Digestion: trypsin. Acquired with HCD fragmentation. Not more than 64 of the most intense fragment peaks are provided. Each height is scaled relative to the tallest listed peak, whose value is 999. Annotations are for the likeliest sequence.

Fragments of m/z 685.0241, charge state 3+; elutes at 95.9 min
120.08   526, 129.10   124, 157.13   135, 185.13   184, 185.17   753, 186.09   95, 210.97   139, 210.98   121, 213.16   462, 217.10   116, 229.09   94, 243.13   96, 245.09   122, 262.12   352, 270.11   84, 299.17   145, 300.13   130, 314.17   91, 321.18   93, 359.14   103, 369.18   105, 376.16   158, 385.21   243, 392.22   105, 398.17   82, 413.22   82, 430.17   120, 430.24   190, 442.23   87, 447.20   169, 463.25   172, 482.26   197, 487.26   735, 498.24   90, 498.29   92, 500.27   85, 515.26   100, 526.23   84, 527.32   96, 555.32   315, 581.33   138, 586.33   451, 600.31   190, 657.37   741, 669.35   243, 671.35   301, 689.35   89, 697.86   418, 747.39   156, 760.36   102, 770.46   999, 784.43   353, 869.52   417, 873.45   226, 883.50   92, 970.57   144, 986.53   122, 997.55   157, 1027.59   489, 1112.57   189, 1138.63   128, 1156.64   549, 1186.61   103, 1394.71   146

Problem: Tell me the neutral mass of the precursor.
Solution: 2052.050 Da; that is (m/z − 1.00728) times 3.

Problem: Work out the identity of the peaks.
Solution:
y3 321.18
y4 392.22
y5 463.25
y6 600.31
y7 671.35
y8 784.43
y9 883.50
y10 997.55
y11 1112.57
y13++ 669.35
y14 1394.71
y14++ 697.86
y15++ 747.39
b2 262.12
b3 376.16
b4 447.20
y1-H2O 129.10
y14-NH3++ 689.35
b2-NH3 245.09
b3-NH3 359.14
b4-NH3 430.17
int(NAL) 299.17
int(NNA) 300.13
int(GPQD) 398.17
int(NNAL) 413.22
int(DNVI) 442.23
Imm-F 120.08

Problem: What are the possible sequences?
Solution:
* FNNALVGPQDNVIAHAASSK (confidence 0.99)

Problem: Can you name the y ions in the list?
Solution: y3, y4, y5, y6, y7, y8, y9, y10, y11, y13, y14 and y15.

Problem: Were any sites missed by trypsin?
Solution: Count: 0.